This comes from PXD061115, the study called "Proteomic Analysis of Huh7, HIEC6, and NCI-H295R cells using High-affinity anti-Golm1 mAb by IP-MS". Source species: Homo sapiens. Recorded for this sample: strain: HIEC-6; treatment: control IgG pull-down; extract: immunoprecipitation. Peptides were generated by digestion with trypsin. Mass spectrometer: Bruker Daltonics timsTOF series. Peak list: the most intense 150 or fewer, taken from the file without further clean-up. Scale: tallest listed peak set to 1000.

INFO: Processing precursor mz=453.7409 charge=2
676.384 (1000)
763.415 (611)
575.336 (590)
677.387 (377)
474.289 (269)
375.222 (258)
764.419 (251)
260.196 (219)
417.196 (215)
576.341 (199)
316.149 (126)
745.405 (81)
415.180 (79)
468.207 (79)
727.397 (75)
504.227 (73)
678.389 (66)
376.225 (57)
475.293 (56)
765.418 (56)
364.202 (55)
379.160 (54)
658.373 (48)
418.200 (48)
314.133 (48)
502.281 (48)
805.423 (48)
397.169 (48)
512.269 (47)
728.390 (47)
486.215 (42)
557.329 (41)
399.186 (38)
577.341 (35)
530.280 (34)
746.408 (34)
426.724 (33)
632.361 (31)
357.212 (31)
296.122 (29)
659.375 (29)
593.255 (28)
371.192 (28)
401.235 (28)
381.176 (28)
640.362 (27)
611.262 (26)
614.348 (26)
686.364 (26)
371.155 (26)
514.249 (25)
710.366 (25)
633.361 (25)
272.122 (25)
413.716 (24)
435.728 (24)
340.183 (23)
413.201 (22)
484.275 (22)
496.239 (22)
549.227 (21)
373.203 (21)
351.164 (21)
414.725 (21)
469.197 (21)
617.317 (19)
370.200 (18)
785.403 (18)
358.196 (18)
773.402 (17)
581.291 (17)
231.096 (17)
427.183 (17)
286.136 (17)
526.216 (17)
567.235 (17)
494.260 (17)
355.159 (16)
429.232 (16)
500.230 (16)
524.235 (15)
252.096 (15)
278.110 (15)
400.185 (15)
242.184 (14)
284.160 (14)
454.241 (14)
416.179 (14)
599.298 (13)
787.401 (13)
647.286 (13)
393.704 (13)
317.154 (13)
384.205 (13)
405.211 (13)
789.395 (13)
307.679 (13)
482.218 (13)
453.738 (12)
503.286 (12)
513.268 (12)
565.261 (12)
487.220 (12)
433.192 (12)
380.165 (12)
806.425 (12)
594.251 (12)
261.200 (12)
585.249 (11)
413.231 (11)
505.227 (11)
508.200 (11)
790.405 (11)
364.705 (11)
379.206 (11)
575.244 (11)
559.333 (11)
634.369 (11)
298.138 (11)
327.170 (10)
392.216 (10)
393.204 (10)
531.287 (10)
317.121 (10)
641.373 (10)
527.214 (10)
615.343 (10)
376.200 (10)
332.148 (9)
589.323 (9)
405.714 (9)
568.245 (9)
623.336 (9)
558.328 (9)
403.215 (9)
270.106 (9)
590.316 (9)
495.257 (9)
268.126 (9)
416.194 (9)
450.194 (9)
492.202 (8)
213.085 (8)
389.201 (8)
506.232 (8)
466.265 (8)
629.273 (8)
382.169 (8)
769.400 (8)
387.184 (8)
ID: (+42.01)-TSTTVDLK
Assignment confidence: 85%
Modified residues: acetylation on the N-terminus
Calculated monoisotopic mass: 905.4706 Da
Precursor error: -3.7 ppm
Explained intensity: 70%
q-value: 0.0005
Residues whose order the peaks leave open: L7-K8
Fragment assignments: y(2) at 260.196 | y(3) at 375.222 | y(4) at 474.289 | y(5) at 575.336 | y(6) at 676.384 | y(7) at 763.415 | b(2) at 231.096 | b(4) at 433.192 | b(6) at 647.286 | y(2)-H2O at 242.184 | y(3)-H2O at 357.212 | y(3)-NH3 at 358.196 | y(5)-H2O at 557.329 | y(6)-H2O at 658.373 | y(7)-H2O at 745.405 | y(7)-H2O^2 at 373.203 | b(2)-H2O at 213.085 | b(3)-H2O at 314.133 | b(4)-H2O at 415.180 | b(5)-H2O at 514.249 | b(6)-H2O at 629.273 | precursor^2 at 453.738 | int(TVD-H2O) at 298.138 | int(TVD) at 316.149 | int(STTV) at 389.201 | int(TTVD) at 417.196 | int(TVDL) at 429.232 | y(2) M+1 at 261.200 | int(TVD) M+1 at 317.154 | y(3) M+1 at 376.225 | int(TTVD) M+1 at 418.200 | precursor^2 M+1 at 454.241 | y(4) M+1 at 475.293 | y(5)-H2O M+1 at 558.328 | y(5) M+1 at 576.341 | y(5) M+2 at 577.341 | y(6)-H2O M+1 at 659.375 | y(6) M+1 at 677.387 | y(6) M+2 at 678.389 | y(7)-H2O M+1 at 746.408 | y(7) M+1 at 764.419 | y(7) M+2 at 765.418